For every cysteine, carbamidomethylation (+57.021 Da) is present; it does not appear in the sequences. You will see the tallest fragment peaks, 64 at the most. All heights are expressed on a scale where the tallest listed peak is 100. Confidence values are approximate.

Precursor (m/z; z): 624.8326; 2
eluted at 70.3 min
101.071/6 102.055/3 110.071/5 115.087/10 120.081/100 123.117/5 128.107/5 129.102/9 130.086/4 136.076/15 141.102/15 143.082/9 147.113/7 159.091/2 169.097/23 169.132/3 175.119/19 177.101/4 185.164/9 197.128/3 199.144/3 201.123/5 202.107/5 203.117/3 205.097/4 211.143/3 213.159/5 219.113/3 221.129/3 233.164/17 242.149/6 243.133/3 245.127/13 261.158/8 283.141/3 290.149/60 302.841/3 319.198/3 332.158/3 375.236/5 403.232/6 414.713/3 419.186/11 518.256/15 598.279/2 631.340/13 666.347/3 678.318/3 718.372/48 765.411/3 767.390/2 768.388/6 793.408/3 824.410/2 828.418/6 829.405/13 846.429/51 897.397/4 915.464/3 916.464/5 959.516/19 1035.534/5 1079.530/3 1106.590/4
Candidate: AAFLQSLVEDR
Posterior probability: 99%
Elemental formula: C55H89N15O18
Mass error: -0.3 ppm
Explained intensity: 70%
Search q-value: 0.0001
From protein: Protein transport protein Sec24A (Sec24a, Q3U2P1)
Location: 1060-1070
Taxon: Mus musculus
Neutral mass: 1247.651 Da
Residues whose order the peaks leave open: none
Ions assigned: 101.071 (Imm-Q); 102.055 (Imm-E); 115.087 (a2); 120.081 (Imm-F); 143.082 (b2); 175.119 (y1); 185.164 (int(LV-CO)); 201.123 (int(SL)); 213.159 (int(LV)); 219.113 (int(AF)); 233.164 (int(FL-CO)); 242.149 (int(LQ)); 261.158 (int(FL)); 290.149 (b3); 375.236 (a4); 403.232 (b4); 414.713 (y7-H2O(2+)); 419.186 (y3); 518.256 (y4); 631.340 (y5); 718.372 (y6); 828.418 (y7-H2O); 829.405 (y7-NH3); 846.429 (y7); 959.516 (b9); 1106.590 (y9)

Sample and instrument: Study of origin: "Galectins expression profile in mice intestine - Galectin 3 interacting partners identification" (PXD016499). Organism: Mus musculus. Proteolytic enzyme: trypsin. The data were collected using HCD fragmentation.